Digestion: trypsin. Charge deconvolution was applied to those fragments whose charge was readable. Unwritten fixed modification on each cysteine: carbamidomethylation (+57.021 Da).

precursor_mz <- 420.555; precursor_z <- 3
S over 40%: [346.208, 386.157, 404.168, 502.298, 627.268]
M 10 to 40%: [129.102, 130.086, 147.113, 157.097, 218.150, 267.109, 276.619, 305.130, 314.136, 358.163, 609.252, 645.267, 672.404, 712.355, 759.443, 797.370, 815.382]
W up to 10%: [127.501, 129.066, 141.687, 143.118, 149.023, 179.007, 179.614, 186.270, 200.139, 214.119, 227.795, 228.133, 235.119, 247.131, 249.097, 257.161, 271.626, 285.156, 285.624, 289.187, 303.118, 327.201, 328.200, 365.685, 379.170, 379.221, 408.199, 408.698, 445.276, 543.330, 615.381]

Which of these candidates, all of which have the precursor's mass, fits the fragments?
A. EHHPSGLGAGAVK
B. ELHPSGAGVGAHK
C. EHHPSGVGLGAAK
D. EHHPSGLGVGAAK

Answer: D

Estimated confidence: confident
Annotated peaks: y1 at 147.113; y2 at 218.150; y3 at 289.187; y4 at 346.208; y5 at 445.276; y6 at 502.298; y7 at 615.381; y8 at 672.404; y9 at 759.443; b2 at 267.109; b3 at 404.168; b6 at 645.267; b8 at 815.382; y1-H2O at 129.102; y1-NH3 at 130.086; y2-H2O at 200.139; y4-H2O at 328.200; b2-H2O at 249.097; b3-H2O at 386.157; b5-H2O++ at 285.624; b6-H2O at 627.268; b6-H2O++ at 314.136; b8-H2O at 797.370; internal GA at 129.066; internal GV at 157.097; internal GVG at 214.119; internal GLG at 228.133; internal HP at 235.119; internal GVGA at 285.156; internal GLGV at 327.201; internal HPSG at 379.170